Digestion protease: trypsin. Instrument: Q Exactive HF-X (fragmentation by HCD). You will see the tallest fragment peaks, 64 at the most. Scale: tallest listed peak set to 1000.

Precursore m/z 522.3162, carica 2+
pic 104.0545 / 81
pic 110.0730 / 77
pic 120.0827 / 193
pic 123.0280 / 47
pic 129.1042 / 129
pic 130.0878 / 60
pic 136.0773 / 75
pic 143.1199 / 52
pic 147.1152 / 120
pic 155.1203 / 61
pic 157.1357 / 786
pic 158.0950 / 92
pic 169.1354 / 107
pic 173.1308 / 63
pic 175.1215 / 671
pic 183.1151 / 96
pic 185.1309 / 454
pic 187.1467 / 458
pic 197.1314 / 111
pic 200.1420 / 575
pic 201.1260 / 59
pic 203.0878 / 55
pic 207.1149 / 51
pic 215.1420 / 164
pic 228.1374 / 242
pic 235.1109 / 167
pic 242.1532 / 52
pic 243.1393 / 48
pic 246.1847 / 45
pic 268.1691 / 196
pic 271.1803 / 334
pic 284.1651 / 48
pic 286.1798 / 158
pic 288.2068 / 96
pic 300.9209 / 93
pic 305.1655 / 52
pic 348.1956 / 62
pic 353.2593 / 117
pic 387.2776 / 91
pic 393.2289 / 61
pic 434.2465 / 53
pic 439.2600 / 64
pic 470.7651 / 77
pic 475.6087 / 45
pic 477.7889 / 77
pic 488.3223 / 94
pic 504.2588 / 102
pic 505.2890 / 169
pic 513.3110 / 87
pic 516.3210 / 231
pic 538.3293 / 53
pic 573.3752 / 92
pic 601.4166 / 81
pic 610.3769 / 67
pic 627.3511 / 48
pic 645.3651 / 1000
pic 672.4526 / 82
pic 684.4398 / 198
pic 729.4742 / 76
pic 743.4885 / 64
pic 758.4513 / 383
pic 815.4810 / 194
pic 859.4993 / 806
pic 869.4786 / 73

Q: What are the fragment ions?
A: y1 +R (175.1215) | y2 +L (288.2068) | y3 +V (387.2776) | y4 +E (516.3210) | y5 +E (645.3651) | y6 +I (758.4513) | y7 +T (859.4993) | b2 +AL (185.1309) | b3 +T (286.1798) | y1-NH3 (158.0950) | y2-NH3 (271.1803) | y5-H2O (627.3511) | y8-H2O^2 (477.7889) | b3-H2O (268.1691) | a2 (157.1357) | prec-H2O^2 (513.3110) | int(LT-CO) (187.1467) | int(LT-H2O) (197.1314) | int(LT) (215.1420) | int(IE) (243.1393)

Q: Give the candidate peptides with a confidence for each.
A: ALTIEEVLR (prob. 99%)

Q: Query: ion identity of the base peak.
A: The m/z 645.3651 peak is y5, meaning the last 5 residues (EEVLR), charge 1+.

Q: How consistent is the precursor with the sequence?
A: The m/z should be 522.3084 in theory, so the error is +14.9 ppm.

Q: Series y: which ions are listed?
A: y1, y2, y3, y4, y5, y6 and y7.

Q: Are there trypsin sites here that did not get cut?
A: No, none.